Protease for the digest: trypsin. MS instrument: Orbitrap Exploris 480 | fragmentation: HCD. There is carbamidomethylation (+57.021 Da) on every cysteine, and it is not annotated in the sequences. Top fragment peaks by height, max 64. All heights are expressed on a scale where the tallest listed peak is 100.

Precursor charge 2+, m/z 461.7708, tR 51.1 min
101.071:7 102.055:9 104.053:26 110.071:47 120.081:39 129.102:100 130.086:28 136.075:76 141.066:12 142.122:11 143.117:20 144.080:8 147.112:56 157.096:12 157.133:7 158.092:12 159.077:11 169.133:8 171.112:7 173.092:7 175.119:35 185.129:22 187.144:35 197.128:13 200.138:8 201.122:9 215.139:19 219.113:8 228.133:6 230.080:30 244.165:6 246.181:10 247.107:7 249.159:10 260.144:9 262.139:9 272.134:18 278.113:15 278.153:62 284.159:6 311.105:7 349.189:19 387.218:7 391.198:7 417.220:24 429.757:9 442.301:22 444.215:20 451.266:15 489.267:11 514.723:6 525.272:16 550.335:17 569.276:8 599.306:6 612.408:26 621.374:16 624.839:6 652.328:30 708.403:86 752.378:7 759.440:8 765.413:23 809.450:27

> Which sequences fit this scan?
* LTSAVYIR, almost certain, 99%

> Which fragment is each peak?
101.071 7 ?
102.055 9 ?
104.053 26 ?
110.071 47 ?
120.081 39 ?
129.102 100 ?
130.086 28 ?
136.075 76 imm Y
141.066 12 ?
142.122 11 ?
143.117 20 ?
144.080 8 ?
147.112 56 ?
157.096 12 ?
157.133 7 ?
158.092 12 y1-NH3
159.077 11 ?
169.133 8 ?
171.112 7 ?
173.092 7 ?
175.119 35 y1
185.129 22 ?
187.144 35 a2
197.128 13 b2-H2O
200.138 8 ?
201.122 9 ?
215.139 19 b2
219.113 8 ?
228.133 6 ?
230.080 30 ?
244.165 6 ?
246.181 10 ?
247.107 7 ?
249.159 10 ?
260.144 9 ?
262.139 9 ?
272.134 18 ?
278.113 15 ?
278.153 62 ?
284.159 6 b3-H2O
311.105 7 ?
349.189 19 ?
387.218 7 ?
391.198 7 ?
417.220 24 ?
429.757 9 ?
442.301 22 ?
444.215 20 ?
451.266 15 y3
489.267 11 ?
514.723 6 ?
525.272 16 ?
550.335 17 y4
569.276 8 ?
599.306 6 ?
612.408 26 ?
621.374 16 y5
624.839 6 ?
652.328 30 ?
708.403 86 y6
752.378 7 ?
759.440 8 ?
765.413 23 ?
809.450 27 y7

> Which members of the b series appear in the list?
b2.

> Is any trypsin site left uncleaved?
Missed sites: 0.